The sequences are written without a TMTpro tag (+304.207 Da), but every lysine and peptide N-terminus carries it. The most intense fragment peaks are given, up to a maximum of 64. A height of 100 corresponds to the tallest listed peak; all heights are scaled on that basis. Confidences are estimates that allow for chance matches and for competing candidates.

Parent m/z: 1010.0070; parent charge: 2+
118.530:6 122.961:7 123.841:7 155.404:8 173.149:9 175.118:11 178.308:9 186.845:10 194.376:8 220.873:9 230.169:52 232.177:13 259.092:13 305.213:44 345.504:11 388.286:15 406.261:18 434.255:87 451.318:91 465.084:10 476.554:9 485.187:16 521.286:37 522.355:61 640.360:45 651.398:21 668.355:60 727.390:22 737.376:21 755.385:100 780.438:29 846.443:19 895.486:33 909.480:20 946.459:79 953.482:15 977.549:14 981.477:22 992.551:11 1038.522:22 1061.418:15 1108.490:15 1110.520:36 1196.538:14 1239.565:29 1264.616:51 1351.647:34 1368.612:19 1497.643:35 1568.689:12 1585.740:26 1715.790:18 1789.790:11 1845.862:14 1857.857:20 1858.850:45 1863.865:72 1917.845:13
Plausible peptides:
  ESFSPEEEEEAK (confidence 0.99)
Mods: only the fixed ones
Formula: C75[13C]14H137N15[15N]4O33
Error: +0.9 ppm
Bonds covered: 10 of 11
Taxon: Mus musculus
Order not fixed by the main ion series: P5-E6
Identified fragments: y(1) = 451.318 | y(2) = 522.355 | y(3) = 651.398 | y(4) = 780.438 | y(5) = 909.480 | y(6) = 1038.522 | y(8) = 1264.616 | y(9) = 1351.647 | y(11) = 1585.740 | b(1) = 434.255 | b(2) = 521.286 | b(3) = 668.355 | b(4) = 755.385 | b(6) = 981.477 | b(7) = 1110.520 | b(8) = 1239.565 | b(9) = 1368.612 | b(10) = 1497.643 | b(11) = 1568.689 | b(4)-H2O = 737.376 | a(1) = 406.261 | a(3) = 640.360 | a(4) = 727.390 | a(6) = 953.482 | internal EE = 259.092 | internal PEEE = 485.187 | whole tag = 305.213

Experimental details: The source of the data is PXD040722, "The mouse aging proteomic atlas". The sample is from Mus musculus. Proteins were digested with trypsin. Mass spectrometer: Orbitrap Fusion Lumos.